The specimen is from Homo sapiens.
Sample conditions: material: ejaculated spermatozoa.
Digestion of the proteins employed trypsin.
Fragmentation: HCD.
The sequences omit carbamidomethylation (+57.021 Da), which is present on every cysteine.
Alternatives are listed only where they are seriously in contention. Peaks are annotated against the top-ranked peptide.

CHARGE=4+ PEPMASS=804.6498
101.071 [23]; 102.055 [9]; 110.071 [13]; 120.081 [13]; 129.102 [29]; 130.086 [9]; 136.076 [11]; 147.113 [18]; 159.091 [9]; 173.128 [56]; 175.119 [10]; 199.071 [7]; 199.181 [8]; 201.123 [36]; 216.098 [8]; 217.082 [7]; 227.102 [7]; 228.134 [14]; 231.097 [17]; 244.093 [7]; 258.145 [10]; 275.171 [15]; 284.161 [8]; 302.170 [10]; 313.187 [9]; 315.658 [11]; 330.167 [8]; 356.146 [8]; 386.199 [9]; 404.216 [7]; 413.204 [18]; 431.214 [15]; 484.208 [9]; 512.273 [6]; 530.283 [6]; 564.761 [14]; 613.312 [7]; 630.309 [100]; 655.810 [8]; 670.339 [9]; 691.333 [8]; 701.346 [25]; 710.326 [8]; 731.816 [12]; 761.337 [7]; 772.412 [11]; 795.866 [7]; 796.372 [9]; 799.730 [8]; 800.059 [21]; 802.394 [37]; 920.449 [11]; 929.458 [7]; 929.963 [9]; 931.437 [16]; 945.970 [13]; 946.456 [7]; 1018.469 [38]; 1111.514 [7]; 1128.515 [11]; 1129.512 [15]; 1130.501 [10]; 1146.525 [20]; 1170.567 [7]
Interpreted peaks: 147.113 y1 +K; 275.171 y2 +Q; 404.216 y3 +E; 630.309 y5 +PE; 315.658 y5^2; 701.346 y6 +A; 802.394 y7 +T; 931.437 y8 +E; 1018.469 y9 +S; 1146.525 y10 +Q; 201.123 b2 +SL; 302.170 b3 +T; 431.214 b4 +E; 530.283 b5 +V; 929.458 b18^2; 129.102 y1-H2O; 130.086 y1-NH3; 258.145 y2-NH3; 1128.515 y10-H2O; 564.761 y10-H2O^2; 284.161 b3-H2O; 413.204 b4-H2O; 512.273 b5-H2O; 670.339 b7-H2O; 920.449 b18-H2O^2; 173.128 a2; 199.071 int ES-H2O; 216.098 int SQ; 217.082 int ES; 227.102 int PE; 228.134 int VQ; 231.097 int TE; 244.093 int QD; 330.167 int TEV; 356.146 int PEE; 101.071 Q immonium; 102.055 E immonium; 929.963 b18^2 isotope; 1129.512 y10-H2O isotope
Sequence: SLTEVTGPPTKLESSQDSLVQSETAPEEQK (prob. 0.90)
Chemical formula: C135H223N35O55
Precursor error: -0.9 ppm
Explained intensity: 74%
Backbone bonds with an ion: 14 of 29
Organism: Homo sapiens
Stretches of unproven order: S1-L2, T6-S18, L19-V20, P26-E27